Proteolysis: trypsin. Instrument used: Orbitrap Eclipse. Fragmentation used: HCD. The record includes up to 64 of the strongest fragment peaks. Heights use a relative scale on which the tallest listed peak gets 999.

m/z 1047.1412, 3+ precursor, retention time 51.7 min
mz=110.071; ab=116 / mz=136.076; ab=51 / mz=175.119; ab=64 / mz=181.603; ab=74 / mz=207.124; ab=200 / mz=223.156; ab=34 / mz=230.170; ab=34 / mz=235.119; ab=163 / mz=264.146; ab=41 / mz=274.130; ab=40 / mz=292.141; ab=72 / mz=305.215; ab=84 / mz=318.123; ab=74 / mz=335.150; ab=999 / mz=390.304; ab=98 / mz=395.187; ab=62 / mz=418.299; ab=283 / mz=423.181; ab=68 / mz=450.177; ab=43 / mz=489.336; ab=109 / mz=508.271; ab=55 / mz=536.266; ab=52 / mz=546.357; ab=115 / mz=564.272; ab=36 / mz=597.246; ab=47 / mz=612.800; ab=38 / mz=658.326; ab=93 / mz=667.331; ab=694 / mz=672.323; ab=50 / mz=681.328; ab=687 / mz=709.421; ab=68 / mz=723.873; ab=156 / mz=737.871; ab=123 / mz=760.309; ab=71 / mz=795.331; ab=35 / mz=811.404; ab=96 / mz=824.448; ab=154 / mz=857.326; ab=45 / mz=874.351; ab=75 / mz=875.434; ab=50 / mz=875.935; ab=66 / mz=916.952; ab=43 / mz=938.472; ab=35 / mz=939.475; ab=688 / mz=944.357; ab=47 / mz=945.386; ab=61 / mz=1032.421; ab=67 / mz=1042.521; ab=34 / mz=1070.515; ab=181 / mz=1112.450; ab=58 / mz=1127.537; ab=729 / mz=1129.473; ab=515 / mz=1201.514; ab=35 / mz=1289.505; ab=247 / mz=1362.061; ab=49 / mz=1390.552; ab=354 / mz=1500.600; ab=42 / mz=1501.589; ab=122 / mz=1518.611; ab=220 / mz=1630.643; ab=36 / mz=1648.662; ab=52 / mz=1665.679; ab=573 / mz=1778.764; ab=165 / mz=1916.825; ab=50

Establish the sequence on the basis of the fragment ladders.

The neutral mass of the precursor (m/z 1047.1412, 3+) is 3138.402 Da.

y ions, from the C-terminus, starting at water plus a proton (19.018):
y1 175.119: +156.101 = R
y2 335.150: +160.031 = C(+57.02)
y3 450.177: +115.027 = D
y4 597.246: +147.069 = F
y5 760.309: +163.063 = Y
y6 874.351: +114.042 = N
y7 945.386: +71.035 = A
y8 1032.421: +87.035 = S
y9 1129.473: +97.052 = P
y10 1289.505: +160.032 = C(+57.02)
y11 1390.552: +101.047 = T
y12 1518.611: +128.059 = Q
y13 1665.679: +147.068 = F
y14 1778.764: +113.085 = L/I
Spacing between the final y ion and MH+: 1360.65 = a gap (residues unknown)

With a proton (1.007) as the starting point, the b ladder from the N-terminus reads:
b1 418.299: +417.292 = L/I with the terminal +304.21
b2 489.336: +71.037 = A
b3 546.357: +57.021 = G
b4 709.421: +163.064 = Y
b5 824.448: +115.027 = D
b6 939.475: +115.027 = D
b7 1070.515: +131.040 = M
b8 1127.537: +57.022 = G

Between the cleavages of b 1127.537 and y 1778.764, by the precursor mass: 234.12 = possibly A + Y, or F + S, or H + P (order not shown)

Together the steps give (+304.21)-LAGYDDMG{234.12}LFQTC(+57.02)PSANYFDC(+57.02)R, with each open stretch written as its mass. Any L could be I.

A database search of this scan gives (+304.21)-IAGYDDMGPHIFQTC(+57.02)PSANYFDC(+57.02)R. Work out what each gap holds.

The gap of 234.12 is PH, calculated 234.112.
The peptide's calculated mass is 3138.396 Da.

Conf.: 0.99
Peaks accounted for: immonium H (110.071), immonium Y (136.076), y1 (175.119), PH-CO internal (207.124), PH internal (235.119), GPH internal (292.141), cleaved tag (305.215), y2-NH3 (318.123), y2 (335.150), a1 (390.304), b1 (418.299), MGPH internal (423.181), y3 (450.177), b2 (489.336), b3 (546.357), y4 (597.246), b10-H2O^2 (672.323), b10^2 (681.328), b4 (709.421), b11^2 (737.871), y5 (760.309), b12^2 (811.404), b5 (824.448), y6-NH3 (857.326), y6 (874.351), b13^2 (875.434), b13^2 13C (875.935), b14-H2O^2 (916.952), b6 (939.475), y7 (945.386), y8 (1032.421), a7 (1042.521), b7 (1070.515), y9-NH3 (1112.450), b8 (1127.537), y9 (1129.473), y10 (1289.505), y11 (1390.552), y12-H2O (1500.600), y12-NH3 (1501.589), y12 (1518.611), y13-NH3 (1648.662), y13 (1665.679), y14 (1778.764)